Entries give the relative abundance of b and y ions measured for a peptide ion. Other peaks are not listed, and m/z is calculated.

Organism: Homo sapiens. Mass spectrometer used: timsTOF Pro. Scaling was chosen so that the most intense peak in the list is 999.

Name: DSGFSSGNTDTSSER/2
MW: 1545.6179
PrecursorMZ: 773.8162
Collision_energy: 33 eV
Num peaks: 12
260.088 999 b3
407.156 301 b4
494.188 523 b5
638.242 452 b7
694.300 412 y6
752.285 278 b8
853.332 729 b9
909.391 389 y8
966.412 396 y9
968.359 848 b10
1053.444 420 y10
1140.476 357 y11

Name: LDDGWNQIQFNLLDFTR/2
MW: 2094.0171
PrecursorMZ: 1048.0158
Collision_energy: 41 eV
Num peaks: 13
276.167 999 y2
423.235 767 y3
538.262 318 y4
587.246 265 b5
651.346 357 y5
829.348 271 b7
878.473 337 y7
942.432 60 b8
1025.542 185 y8
1153.600 331 y9
1217.559 457 b10
1394.743 251 y11
1508.786 324 y12

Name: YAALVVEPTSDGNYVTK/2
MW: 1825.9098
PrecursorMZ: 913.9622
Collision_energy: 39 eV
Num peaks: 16
235.108 476 b2
248.160 709 y2
306.145 999 b3
347.229 316 y3
419.229 751 b4
518.297 787 b5
617.366 383 b6
681.357 404 y6
746.408 368 b7
883.416 280 y8
944.509 393 b9
984.463 404 y9
1081.516 642 y10
1210.559 248 y11
1309.627 388 y12
1408.695 393 y13

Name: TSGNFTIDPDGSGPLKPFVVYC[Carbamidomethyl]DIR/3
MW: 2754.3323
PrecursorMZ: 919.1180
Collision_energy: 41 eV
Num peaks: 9
360.151 196 b4
403.230 901 y3
507.220 366 b5
753.911 214 y12(2+)
854.448 856 y15(2+)
924.461 170 y7
1125.067 758 y20(2+)
1168.582 981 y9
1234.576 999 b23(2+)

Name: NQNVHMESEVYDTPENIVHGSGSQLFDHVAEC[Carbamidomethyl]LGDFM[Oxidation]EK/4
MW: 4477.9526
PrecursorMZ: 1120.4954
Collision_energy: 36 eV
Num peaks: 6
593.279 612 b5
724.320 961 b6
742.308 712 y6
853.362 637 b7
1069.437 887 b9
1121.991 999 y20(2+)

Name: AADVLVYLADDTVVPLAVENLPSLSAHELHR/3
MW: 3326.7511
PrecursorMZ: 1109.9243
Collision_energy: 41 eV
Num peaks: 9
357.177 580 b4
470.261 999 b5
569.329 660 b6
732.393 242 b7
845.477 274 b8
916.514 580 b9
942.010 483 y17(2+)
991.545 266 y18(2+)
1146.601 483 y10

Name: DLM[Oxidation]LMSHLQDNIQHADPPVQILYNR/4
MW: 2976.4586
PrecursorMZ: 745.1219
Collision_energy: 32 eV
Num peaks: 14
376.154 999 b3
452.225 344 y3
550.317 502 y9(2+)
565.309 102 y4
678.393 697 y5
711.878 567 y12(2+)
806.452 283 y6
882.414 330 b15(2+)
905.520 256 y7
939.927 622 b16(2+)
988.454 362 b17(2+)
1086.514 572 b19(2+)
1099.626 228 y9
1207.086 353 b21(2+)

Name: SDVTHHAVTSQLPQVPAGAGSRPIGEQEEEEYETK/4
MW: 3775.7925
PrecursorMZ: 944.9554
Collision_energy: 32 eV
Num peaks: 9
540.266 336 y4
582.276 877 b11(2+)
638.818 968 b12(2+)
687.344 999 b13(2+)
751.373 557 b14(2+)
800.908 595 b15(2+)
1089.003 640 y20(2+)
1163.544 229 b11
1251.093 549 y23(2+)